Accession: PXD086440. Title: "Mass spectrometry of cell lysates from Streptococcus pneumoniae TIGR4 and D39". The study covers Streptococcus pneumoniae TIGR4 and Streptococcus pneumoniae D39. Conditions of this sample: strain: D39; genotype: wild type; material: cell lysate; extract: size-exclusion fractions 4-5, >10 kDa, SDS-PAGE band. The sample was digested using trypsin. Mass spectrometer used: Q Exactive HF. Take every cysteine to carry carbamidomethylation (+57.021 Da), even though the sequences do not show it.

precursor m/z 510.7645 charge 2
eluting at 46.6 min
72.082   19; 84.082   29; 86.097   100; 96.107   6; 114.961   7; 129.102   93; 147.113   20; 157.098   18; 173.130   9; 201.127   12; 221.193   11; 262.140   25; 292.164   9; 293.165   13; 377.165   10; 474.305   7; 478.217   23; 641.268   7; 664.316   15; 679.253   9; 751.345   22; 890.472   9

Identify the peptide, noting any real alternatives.
GVISSVTDDK
Reliability: 0.99

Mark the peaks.
* 72.082 = imm V
* 84.082 = imm K-NH3
* 86.097 = imm L/I
* 129.102 = a2+
* 147.113 = y1+
* 157.098 = b2+
* 262.140 = y2+
* 377.165 = y3+
* 478.217 = y4+
* 664.316 = y6+
* 751.345 = y7+

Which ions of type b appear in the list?
b2.

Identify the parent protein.
Pseudouridine synthase (rluB, A0A0H2ZM97, Streptococcus pneumoniae), residues 69 to 78.

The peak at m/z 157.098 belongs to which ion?
The identity of the m/z 157.098 peak is b2+: the first 2 residues (GV), charge 1+.

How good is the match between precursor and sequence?
The m/z should be 510.7640 in theory, so the error is +0.9 ppm.